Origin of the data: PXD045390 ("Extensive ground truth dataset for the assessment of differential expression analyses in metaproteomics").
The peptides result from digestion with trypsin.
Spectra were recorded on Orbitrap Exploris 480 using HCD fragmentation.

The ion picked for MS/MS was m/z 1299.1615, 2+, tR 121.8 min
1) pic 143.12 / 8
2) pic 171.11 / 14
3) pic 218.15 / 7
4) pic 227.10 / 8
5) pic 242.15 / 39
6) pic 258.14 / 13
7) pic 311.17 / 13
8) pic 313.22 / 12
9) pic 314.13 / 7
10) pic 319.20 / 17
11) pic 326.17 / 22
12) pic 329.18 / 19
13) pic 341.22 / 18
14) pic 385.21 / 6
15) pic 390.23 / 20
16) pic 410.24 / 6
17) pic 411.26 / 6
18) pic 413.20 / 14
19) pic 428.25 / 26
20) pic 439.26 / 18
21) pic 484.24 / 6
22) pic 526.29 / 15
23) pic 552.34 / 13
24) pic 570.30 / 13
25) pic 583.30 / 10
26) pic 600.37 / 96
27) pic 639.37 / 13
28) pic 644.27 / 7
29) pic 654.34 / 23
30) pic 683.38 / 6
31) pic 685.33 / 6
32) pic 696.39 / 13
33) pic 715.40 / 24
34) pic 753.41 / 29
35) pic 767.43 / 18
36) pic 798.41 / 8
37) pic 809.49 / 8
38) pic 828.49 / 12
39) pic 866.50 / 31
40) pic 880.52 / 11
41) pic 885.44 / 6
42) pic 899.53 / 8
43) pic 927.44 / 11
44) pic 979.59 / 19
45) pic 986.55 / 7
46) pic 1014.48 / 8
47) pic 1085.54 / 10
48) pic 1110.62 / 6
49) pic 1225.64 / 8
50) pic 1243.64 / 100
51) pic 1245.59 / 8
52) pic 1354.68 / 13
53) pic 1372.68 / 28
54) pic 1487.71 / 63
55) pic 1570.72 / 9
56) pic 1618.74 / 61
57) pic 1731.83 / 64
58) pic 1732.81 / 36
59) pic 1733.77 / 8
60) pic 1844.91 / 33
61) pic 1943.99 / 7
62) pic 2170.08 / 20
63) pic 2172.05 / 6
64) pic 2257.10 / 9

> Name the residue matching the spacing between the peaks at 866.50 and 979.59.
Between the peaks lies a gap of 113.09, matching leucine or isoleucine (L/I), for which the residue mass is 113.08.

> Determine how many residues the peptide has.
It has 25 residues.

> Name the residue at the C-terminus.
Lysine [K].

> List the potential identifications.
AVAVSPEVILMDEPC(+57.02)SALDPIATAK
Confidence: almost certain
Alternatives: -

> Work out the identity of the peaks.
  1243.64 y12
  600.37 y6
  1731.83 y16
  1487.71 y14
  1618.74 y15
  242.15 b3
  1844.91 y17
  866.50 b9
  753.41 b8
  1372.68 y13
  428.25 b5
  715.40 y7
  654.34 b7
  326.17 internal PEV
  2170.08 y20
  390.23 y4
  979.59 b10
  341.22 b4
  439.26 internal PEVI
  319.20 y3
  413.20 internal VSPE
  171.11 b2
  552.34 internal PEVIL
  258.14 internal AVS
  828.49 y8
  313.22 a4
  1085.54 y20++
  2257.10 y21
  1225.64 b12
  227.10 internal PE
  143.12 a2
  314.13 internal SPE
  218.15 y2
  1943.99 y18
  644.27 internal PC(+57.02)SALD
  986.55 y10
  683.38 internal PEVILM
  410.24 b5-H2O
  1110.62 b11

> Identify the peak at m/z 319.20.
That peak, m/z 319.20, is y3: the last 3 residues (TAK), charge 1+.